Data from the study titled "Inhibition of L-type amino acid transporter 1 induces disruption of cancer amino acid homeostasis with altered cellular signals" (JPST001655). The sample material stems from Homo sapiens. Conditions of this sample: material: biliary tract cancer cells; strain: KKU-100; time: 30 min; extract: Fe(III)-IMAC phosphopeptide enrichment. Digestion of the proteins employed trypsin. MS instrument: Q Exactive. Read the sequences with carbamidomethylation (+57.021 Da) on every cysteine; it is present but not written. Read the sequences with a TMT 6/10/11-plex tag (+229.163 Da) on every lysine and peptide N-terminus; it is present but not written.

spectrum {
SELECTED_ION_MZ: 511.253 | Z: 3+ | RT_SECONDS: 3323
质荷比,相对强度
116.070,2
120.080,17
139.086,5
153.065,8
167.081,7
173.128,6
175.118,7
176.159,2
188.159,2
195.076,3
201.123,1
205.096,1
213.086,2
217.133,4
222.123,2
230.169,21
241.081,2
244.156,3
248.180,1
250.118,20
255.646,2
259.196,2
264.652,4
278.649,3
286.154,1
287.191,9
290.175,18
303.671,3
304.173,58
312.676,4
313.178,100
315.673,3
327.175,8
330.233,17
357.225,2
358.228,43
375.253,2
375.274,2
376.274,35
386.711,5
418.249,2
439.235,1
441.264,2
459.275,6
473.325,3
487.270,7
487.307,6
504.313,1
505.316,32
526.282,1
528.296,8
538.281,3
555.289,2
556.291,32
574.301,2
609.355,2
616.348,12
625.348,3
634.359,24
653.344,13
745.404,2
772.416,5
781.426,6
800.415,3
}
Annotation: 358.228 -> b2, 376.274 -> y1, 505.316 -> y2, 556.291 -> b4-H3PO4, 634.359 -> y3, 230.169 -> tag ion, 330.233 -> a2, 120.080 -> Imm-F, 653.344 -> b5-H3PO4, 616.348 -> y3-H2O, 287.191 -> b1, 487.270 -> b3, 459.275 -> a3, 781.426 -> y4, 487.307 -> y2-H2O, 244.156 -> y2-H2O++, 800.415 -> b6-H3PO4, 259.196 -> a1
Call: GAES[Phospho]PFEEK
Estimated probability: 99%
Molecular formula: C59[13C]8H105N12[15N]2O24P
Matched intensity: 47%
Backbone bonds with an ion: 7 of 8
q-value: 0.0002
From protein: Microtubule-associated protein 1B (MAP1B, P46821)
Residues: 1424-1432
Protein's organism: Homo sapiens